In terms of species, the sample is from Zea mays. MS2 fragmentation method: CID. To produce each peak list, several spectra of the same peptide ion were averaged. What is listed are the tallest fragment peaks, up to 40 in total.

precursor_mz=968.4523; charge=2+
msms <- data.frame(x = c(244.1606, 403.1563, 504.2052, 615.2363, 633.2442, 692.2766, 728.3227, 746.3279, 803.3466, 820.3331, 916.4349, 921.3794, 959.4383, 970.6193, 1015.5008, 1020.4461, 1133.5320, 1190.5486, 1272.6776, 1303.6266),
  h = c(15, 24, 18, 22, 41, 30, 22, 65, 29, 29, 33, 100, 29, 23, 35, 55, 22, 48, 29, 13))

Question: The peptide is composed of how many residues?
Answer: Number of residues: 16.

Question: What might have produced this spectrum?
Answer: LC(+57.02)ETELGLVTQC(+57.02)C(+57.02)QPK
Est. probability: 99%
Runners-up: none found

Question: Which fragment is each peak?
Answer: 244.1606 (y2), 403.1563 (b3), 504.2052 (b4), 615.2363 (b5-H2O), 633.2442 (b5), 692.2766 (y5), 728.3227 (b6-H2O), 746.3279 (b6), 803.3466 (b7), 820.3331 (y6), 916.4349 (b8), 921.3794 (y7), 959.4383 (precursor-H2O^2), 1015.5008 (b9), 1020.4461 (y8), 1133.5320 (y9), 1190.5486 (y10), 1303.6266 (y11)

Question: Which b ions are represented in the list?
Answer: b3, b4, b5, b6, b7, b8 and b9.